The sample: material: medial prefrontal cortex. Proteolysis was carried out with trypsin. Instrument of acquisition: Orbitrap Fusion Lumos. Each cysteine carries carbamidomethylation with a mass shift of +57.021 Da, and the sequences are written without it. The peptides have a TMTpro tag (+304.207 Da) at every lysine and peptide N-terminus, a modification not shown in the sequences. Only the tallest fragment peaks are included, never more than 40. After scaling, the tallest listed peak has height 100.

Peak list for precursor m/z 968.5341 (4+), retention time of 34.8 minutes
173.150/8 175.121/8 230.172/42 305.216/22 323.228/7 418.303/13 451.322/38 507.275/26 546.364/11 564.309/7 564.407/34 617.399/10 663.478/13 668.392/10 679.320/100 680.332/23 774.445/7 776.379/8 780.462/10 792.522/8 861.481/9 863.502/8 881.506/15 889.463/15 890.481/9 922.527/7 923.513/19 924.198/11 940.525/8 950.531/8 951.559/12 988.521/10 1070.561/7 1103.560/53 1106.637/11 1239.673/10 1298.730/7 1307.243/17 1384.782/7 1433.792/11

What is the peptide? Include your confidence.
SDGDPIVDPEKDKEPTEGQEEVLK [0.99]

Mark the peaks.
305.216 is whole tag; 451.322 is y1+; 507.275 is b2+; 564.407 is y2+; 663.478 is y3+; 679.320 is b4+; 776.379 is b5+; 792.522 is y4+; 889.463 is b6+; 923.513 is y16+++; 988.521 is b7+; 1103.560 is b8+; 1106.637 is y7+; 1384.782 is y16++; 1433.792 is y10+